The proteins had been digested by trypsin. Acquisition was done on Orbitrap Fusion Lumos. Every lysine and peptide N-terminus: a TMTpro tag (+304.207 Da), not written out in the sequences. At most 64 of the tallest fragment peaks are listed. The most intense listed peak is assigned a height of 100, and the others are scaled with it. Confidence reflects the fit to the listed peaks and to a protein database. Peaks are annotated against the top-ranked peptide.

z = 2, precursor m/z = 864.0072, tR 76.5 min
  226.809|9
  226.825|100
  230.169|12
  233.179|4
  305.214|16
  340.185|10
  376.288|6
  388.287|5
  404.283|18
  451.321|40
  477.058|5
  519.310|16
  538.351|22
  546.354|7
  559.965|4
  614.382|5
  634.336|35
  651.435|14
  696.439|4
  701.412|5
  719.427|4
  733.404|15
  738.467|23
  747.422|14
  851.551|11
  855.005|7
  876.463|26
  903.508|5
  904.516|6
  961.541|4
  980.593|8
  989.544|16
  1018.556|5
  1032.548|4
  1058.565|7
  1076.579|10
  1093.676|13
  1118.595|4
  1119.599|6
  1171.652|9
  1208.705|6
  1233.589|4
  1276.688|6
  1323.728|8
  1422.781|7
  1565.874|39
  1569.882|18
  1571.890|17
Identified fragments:
451.321  y1 +K
538.351  y2 +S
651.435  y3 +L
738.467  y4 +S
851.551  y5 +L
980.593  y6 +E
1093.676  y7 +I
1208.705  y8 +D
1323.728  y9 +D
404.283  b1 +V
519.310  b2 +D
634.336  b3 +D
747.422  b4 +I
876.463  b5 +E
989.544  b6 +L
1076.579  b7 +S
1276.688  b9 +LS
1058.565  b7-H2O
1171.652  b8-H2O
376.288  a1
719.427  a4
855.005  p-H2O²⁺
305.214  cleaved tag
Interpretation: VDDIELSLSK
How sure: 0.99
Other contenders: none
Modifications: only the fixed ones | Chemical formula: C64[13C]14H133N13[15N]4O25 | Error: -0.6 ppm | Bond coverage: 9 of 9 | Precursor neutral mass: 1726.000 Da | Order not shown by the fragments: none